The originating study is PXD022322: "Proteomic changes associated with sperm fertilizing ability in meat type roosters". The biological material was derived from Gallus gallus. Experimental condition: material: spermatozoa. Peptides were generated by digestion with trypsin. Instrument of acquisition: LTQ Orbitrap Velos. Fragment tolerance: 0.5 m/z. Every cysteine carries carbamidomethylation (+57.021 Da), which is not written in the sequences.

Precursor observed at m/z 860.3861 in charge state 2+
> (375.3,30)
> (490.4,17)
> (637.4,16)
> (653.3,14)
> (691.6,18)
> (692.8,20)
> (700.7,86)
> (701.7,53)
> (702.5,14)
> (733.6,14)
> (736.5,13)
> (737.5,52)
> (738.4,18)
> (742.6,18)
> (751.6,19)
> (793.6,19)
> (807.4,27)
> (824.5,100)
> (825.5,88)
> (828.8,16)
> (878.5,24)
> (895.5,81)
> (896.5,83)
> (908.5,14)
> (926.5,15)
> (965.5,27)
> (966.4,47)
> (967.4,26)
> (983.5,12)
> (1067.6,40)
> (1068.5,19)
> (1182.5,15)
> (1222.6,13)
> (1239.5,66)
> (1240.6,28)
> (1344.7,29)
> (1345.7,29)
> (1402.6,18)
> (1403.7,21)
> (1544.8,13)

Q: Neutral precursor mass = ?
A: Neutral mass: 1718.758 Da; formula: (m/z − 1.00728) × 2.

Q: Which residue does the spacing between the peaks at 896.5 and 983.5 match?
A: The residue matching the gap of 87.0 is serine (S), residue mass 87.0.

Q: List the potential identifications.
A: FAVYGDTAASGNNM(+15.99)TGK
Probability: 99%
Alternatives: none found

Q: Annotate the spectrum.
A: {"y7": 737.5, "y8": 824.5, "y9": 895.5, "y10": 966.4, "y11": 1067.6, "y12": 1182.5, "y13": 1239.5, "y14": 1402.6, "y15++": 751.6, "b6": 653.3, "b9": 896.5, "b10": 983.5, "y13-NH3": 1222.6, "y15-H2O++": 742.6, "b7-H2O": 736.5, "b10-H2O": 965.5, "b8-H2O or y8-NH3": 807.4, "b9-H2O or y9-NH3": 878.5, "y7 isotope": 738.4, "y10 isotope": 967.4, "y11 isotope": 1068.5, "y13 isotope": 1240.6}

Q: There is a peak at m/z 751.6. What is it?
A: That's y15++ at m/z 751.6, in other words the last 15 residues (VYGDTAASGNNMTGK), charge 2+.

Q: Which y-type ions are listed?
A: y7, y8, y9, y10, y11, y12, y13, y14 and y15.

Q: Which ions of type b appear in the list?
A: b6, b9 and b10.

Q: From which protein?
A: Tubulin polymerization promoting protein family member 2 (TPPP2, A0A8V0YA00), residues 11 to 27.